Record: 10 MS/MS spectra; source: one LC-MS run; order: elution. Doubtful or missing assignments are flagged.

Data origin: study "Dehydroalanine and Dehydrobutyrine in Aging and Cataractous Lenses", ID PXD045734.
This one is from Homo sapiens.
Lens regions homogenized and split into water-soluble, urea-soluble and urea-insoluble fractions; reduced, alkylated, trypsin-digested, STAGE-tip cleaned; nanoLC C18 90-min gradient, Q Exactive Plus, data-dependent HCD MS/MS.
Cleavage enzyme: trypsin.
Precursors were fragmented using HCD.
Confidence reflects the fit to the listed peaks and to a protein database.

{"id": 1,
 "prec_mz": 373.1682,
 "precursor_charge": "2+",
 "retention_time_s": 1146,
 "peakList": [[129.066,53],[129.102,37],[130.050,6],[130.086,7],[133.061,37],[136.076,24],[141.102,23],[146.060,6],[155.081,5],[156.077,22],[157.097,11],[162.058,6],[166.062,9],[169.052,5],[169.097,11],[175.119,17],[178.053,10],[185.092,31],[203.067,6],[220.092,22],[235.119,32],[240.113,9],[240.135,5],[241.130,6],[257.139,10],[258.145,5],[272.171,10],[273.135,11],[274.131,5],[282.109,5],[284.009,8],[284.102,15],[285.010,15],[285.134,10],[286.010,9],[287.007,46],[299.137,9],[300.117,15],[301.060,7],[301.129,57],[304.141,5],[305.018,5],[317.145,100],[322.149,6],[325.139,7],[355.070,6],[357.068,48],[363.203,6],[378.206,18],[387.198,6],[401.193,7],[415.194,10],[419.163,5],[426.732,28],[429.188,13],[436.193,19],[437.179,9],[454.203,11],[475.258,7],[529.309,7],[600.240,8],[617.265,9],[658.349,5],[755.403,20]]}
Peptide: unassigned

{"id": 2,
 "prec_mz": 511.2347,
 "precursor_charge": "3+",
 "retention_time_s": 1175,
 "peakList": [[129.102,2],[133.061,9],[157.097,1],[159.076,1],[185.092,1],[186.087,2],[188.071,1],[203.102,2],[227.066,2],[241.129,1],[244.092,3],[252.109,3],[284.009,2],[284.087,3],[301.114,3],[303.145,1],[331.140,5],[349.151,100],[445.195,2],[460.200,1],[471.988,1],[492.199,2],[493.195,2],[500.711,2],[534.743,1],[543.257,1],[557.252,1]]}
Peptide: NHKEEM(ox)SQLTGQN, 80% / anything else, 20%
Peak identities: y(1)+ 133.061, b(2)+ 252.109, b(8)++ 500.711, b(9)++ 557.252, y(2)-NH3+ 244.092, y(3)-NH3+ 301.114, b(8)-NH3++ 492.199

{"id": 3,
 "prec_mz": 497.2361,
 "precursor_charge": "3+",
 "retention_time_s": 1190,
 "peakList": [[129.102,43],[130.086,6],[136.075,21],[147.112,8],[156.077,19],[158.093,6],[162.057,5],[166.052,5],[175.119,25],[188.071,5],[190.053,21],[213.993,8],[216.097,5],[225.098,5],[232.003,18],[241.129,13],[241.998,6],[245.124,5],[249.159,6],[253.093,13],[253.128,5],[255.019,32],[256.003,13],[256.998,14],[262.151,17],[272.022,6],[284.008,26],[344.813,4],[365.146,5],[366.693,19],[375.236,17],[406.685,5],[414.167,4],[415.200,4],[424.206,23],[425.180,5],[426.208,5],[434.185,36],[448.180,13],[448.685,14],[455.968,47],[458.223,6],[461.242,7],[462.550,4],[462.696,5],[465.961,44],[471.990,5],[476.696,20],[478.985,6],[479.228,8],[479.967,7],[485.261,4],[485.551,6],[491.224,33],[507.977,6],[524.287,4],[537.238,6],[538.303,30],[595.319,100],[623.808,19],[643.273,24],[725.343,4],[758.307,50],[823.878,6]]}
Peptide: NERQDDHGYISR, 99%
Peak identities: y(1)+ 175.119, y(2)+ 262.151, y(3)+ 375.236, y(4)+ 538.303, y(5)+ 595.319, y(6)++ 366.693, y(7)++ 424.206, b(5)+ 643.273, b(6)+ 758.307, b(8)++ 476.696, y(1)-NH3+ 158.093, y(2)-NH3+ 245.124, y(7)-H2O++ 415.200, y(9)-NH3++ 537.238, a(2)+ 216.097, precursor-H2O+++ 491.224, internal-DH-CO 225.098, internal-DH 253.093, Imm-Y 136.075

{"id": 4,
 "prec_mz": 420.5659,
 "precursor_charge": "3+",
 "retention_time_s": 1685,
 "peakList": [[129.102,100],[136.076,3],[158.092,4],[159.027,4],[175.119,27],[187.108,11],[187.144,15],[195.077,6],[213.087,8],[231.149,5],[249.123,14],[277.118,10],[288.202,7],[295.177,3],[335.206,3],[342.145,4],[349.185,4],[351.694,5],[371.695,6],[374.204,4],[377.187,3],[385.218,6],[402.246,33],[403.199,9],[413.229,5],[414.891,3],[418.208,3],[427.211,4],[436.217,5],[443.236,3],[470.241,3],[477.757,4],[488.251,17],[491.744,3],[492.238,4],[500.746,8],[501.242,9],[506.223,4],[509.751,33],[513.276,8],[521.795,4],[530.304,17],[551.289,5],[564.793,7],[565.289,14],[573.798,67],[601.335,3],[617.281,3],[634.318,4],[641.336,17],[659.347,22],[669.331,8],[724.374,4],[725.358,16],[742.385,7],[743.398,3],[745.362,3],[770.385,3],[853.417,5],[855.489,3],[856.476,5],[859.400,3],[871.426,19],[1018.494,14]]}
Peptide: KLEEM(cam)GLNLR, 35% / KLE(cam)EMGLNLR, 20% / KLEE(cam)MGLNLR, 20% / anything else, 25%
Peak identities (top candidate): y(1)+ 175.119, y(2)+ 288.202, y(3)+ 402.246, y(8)+ 1018.494, y(8)++ 509.751, b(6)+ 745.362, y(1)-NH3+ 158.092, y(3)-NH3+ 385.218, y(6)-NH3+ 743.398, y(8)-H2O++ 500.746, y(8)-NH3++ 501.242, precursor-NH3+++ 414.891

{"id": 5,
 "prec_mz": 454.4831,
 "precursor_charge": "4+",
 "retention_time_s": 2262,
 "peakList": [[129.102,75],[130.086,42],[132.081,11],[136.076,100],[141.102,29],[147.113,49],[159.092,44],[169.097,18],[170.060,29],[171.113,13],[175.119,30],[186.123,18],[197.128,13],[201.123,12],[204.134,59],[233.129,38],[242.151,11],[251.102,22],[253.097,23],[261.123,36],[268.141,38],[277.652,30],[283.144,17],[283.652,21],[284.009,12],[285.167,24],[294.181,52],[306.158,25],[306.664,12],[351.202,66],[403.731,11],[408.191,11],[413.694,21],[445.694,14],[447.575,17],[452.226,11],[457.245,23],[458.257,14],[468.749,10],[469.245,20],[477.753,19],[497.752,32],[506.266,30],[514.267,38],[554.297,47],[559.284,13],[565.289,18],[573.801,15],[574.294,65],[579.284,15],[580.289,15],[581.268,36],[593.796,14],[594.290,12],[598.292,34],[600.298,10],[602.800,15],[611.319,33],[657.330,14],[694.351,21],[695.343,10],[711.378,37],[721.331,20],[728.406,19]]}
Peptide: no confident match

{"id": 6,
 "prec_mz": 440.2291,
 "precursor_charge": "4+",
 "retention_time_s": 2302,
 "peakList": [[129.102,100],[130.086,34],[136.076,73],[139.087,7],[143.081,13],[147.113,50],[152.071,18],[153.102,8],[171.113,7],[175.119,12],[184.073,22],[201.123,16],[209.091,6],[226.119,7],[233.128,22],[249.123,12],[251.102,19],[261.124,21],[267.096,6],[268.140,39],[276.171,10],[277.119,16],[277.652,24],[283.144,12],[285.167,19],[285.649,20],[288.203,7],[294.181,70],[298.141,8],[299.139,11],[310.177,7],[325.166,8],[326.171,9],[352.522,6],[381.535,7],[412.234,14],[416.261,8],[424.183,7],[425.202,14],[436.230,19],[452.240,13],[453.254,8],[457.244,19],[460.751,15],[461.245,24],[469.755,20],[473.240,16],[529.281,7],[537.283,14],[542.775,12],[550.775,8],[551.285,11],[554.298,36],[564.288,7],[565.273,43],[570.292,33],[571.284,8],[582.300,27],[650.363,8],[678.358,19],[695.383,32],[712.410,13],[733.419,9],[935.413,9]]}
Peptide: QRPAEIKDYSP(ox)YFK, 70% / anything else, 30%
Peak identities: y(1)+ 147.113, y(2)+ 294.181, y(3)+ 457.244, y(4)+ 570.292, y(4)++ 285.649, y(7)+ 935.413, b(2)+ 285.167, b(4)+ 453.254, b(5)+ 582.300, b(6)+ 695.383, b(8)++ 469.755, b(9)++ 551.285, y(1)-H2O+ 129.102, y(1)-NH3+ 130.086, y(2)-H2O+ 276.171, b(2)-NH3+ 268.140, b(4)-NH3+ 436.230, b(5)-H2O+ 564.288, b(5)-NH3+ 565.273, b(6)-NH3+ 678.358, b(8)-H2O++ 460.751, b(8)-NH3++ 461.245, b(9)-NH3++ 542.775, internal-P(ox)Y-CO 249.123, internal-YS 251.102, internal-P(ox)Y 277.119, internal-PAE 298.141, internal-P(ox)YF 424.183, Imm-Y 136.076

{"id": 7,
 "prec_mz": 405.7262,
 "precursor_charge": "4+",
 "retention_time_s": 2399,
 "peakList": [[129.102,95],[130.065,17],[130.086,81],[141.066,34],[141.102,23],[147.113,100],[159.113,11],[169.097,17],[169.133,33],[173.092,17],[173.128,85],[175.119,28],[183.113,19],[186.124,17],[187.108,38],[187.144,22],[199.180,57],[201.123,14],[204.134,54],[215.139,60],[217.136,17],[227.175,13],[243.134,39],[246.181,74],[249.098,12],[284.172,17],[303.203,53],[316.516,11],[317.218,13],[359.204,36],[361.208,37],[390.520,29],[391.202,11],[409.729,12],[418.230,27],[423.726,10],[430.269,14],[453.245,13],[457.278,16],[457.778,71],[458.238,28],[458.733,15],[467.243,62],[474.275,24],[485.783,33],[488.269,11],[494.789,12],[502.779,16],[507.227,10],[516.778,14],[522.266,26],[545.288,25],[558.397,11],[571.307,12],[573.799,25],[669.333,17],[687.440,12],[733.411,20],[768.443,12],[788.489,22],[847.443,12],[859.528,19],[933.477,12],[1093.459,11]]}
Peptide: LEK(cam)DRFSVNLDVK, 30% / (cam)-LEKDRFSVNLDVK, 30% / LEKD(cam)RFSVNLDVK, 10% / anything else, 30%
Peak identities (top candidate): y(1)+ 147.113, y(2)+ 246.181, y(3)+ 361.208, b(2)+ 243.134, b(6)++ 423.726, b(7)+ 933.477, b(7)++ 467.243, b(8)++ 516.778, b(9)++ 573.799, y(1)-H2O+ 129.102, y(1)-NH3+ 130.086, y(5)-NH3+ 571.307, b(7)-H2O++ 458.238, b(7)-NH3++ 458.733, a(2)+ 215.139

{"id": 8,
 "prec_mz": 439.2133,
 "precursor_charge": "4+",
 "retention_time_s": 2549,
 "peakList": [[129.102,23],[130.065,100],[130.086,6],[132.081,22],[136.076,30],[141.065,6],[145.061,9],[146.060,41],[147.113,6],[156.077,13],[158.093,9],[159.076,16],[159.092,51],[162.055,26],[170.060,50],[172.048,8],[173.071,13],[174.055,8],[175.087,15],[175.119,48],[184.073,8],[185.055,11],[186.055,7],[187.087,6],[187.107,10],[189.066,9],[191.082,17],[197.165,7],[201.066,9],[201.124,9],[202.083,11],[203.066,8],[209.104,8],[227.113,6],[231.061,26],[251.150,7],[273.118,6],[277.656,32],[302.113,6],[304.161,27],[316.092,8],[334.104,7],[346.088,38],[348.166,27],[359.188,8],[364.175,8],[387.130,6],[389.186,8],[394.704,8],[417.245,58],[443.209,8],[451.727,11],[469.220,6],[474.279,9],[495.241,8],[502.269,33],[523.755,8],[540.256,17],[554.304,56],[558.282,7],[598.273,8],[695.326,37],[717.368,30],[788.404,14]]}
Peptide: KMEIIDDDVPSFHAH, 90%
Peak identities: y(1)+ 156.077, y(2)+ 227.113, y(3)+ 364.175, y(5)+ 598.273, y(6)+ 695.326, y(6)++ 348.166, b(3)+ 389.186, b(4)+ 502.269, y(2)-H2O+ 209.104

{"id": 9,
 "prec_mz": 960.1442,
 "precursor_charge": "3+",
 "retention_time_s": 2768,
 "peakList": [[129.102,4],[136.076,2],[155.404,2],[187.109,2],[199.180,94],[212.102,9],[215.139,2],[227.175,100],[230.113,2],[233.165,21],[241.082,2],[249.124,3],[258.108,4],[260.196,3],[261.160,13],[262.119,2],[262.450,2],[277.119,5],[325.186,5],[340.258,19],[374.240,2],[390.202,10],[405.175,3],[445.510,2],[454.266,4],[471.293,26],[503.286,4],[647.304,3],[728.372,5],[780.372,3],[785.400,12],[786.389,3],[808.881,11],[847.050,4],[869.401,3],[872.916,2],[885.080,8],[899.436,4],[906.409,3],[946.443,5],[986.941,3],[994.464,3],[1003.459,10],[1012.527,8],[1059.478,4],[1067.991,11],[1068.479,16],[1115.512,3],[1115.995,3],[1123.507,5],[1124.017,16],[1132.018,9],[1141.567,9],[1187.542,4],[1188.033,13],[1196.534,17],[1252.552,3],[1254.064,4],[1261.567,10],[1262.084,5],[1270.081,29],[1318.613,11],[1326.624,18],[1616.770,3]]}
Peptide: IIIFEQENFQGHSH(cam)ELNGPC(cam)PNLK, 40% / IIIFEQENFQGH(cam)SHELNGPC(cam)PNLK, 35% / anything else, 25%
Peak identities (top candidate): y(2)+ 260.196, y(3)+ 374.240, y(4)+ 471.293, y(6)+ 728.372, y(7)+ 785.400, y(8)+ 899.436, y(9)+ 1012.527, y(10)+ 1141.567, y(13)++ 780.372, y(14)+ 1616.770, y(14)++ 808.881, y(15)++ 872.916, y(16)++ 946.443, y(17)++ 1003.459, y(18)++ 1067.991, y(19)++ 1132.018, y(20)++ 1196.534, y(21)++ 1270.081, y(21)+++ 847.050, y(22)++ 1326.624, b(2)+ 227.175, b(3)+ 340.258, y(1)-H2O+ 129.102, y(4)-NH3+ 454.266, y(11)-NH3+ 1318.613, y(17)-H2O++ 994.464, y(18)-NH3++ 1059.478, y(19)-NH3++ 1123.507, y(20)-H2O++ 1187.542, y(20)-NH3++ 1188.033, y(21)-NH3++ 1261.567, a(2)+ 199.180, internal-PN 212.102, internal-EQ-CO 230.113, internal-IF-CO 233.165, internal-FE-CO 249.124, internal-EQ 258.108, internal-IF 261.160, internal-NF 262.119, internal-FE 277.119, internal-PNL 325.186, internal-IFE 390.202, internal-FEQ 405.175, internal-IIFE 503.286

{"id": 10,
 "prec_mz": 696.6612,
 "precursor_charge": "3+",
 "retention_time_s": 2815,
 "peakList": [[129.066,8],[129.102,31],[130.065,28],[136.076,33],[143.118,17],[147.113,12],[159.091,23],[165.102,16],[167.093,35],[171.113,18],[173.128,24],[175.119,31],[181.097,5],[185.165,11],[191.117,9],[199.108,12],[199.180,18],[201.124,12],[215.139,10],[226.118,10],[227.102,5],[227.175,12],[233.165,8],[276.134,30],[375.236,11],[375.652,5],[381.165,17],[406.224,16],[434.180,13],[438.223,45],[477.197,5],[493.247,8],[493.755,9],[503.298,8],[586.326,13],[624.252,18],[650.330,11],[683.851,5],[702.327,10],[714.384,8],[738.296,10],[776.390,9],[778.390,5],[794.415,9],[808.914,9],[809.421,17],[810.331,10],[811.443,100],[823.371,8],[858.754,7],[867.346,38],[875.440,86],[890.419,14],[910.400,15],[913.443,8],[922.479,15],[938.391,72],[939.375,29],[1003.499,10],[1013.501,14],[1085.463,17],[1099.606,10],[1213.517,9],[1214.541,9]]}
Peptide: H(cam)WNEWGAFQPQM(ox)QSLR, 45% / (cam)-HWNEWGAFQPQM(ox)QSLR, 30% / anything else, 25%
Peak identities (top candidate): y(1)+ 175.119, y(3)+ 375.236, y(4)+ 503.298, y(5)+ 650.330, y(6)+ 778.390, y(7)+ 875.440, y(7)++ 438.223, y(8)+ 1003.499, b(2)+ 381.165, b(4)+ 624.252, b(5)+ 810.331, b(6)+ 867.346, b(6)++ 434.180, b(7)+ 938.391, b(8)+ 1085.463, b(9)+ 1213.517, y(7)-CH4SO+ 811.443, y(7)-CH4SO++ 406.224, y(8)-H2O++ 493.247, b(3)-H2O+ 477.197, a(1)+ 167.093, a(7)+ 910.400, internal-GA 129.066, internal-SL-CO 173.128, internal-SL 201.124, internal-QP 226.118, internal-FQ 276.134, Imm-W 159.091